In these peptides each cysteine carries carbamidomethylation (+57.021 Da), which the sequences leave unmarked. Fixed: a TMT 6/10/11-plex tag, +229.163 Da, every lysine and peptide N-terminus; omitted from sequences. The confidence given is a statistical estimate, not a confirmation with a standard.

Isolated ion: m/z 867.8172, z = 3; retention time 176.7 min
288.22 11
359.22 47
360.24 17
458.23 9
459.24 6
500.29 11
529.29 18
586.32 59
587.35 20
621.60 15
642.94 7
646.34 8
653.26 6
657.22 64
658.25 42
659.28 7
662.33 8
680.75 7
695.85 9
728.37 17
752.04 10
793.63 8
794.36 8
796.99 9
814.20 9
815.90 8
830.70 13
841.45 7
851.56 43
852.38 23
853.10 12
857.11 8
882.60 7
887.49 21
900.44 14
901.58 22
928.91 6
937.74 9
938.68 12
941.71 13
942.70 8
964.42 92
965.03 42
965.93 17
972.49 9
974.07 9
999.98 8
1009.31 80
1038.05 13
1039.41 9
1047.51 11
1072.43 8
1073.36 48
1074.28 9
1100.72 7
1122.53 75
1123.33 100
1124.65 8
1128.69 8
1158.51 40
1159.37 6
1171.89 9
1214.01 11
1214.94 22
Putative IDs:
1. SVLQPGSLCAFLQAATAAGAVALR	fairly confident
Calculated monoisotopic mass: 2600.4311 Da | Error: -0.5 ppm | Matched intensity: 35% | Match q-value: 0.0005 | Neutral mass: 2600.430 Da | Stretches of unproven order: S1-L12, A15-T16, G19-A20
Annotated peaks:
| m/z | ion |
|---|---|
| 288.22 | y2 |
| 359.22 | y3 |
| 360.24 | y3 iso1 |
| 458.23 | y4 |
| 529.29 | y5 or b3 |
| 586.32 | y6 |
| 587.35 | y6 iso1 |
| 657.22 | y7 or b4 |
| 728.37 | y8 |
| 752.04 | b12(2+) |
| 794.36 | b6-NH3 |
| 815.90 | b13(2+) |
| 851.56 | b14(2+) |
| 882.60 | y10-H2O |
| 900.44 | y10 |
| 937.74 | b16(2+) |
| 1072.43 | b20(2+) |
| 1122.53 | b21(2+) |
| 1214.01 | b23(2+) |

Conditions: Sample source (organism): Paratrimastix pyriformis. Sample details: material: cells; tmt channels: differential centrifugation subcellular fractions (LOPIT). Protein cleavage by trypsin. The instrument in this experiment was Orbitrap Fusion; ions were fragmented by CID. Fragment masses are of low resolution, good to about 0.5 m/z.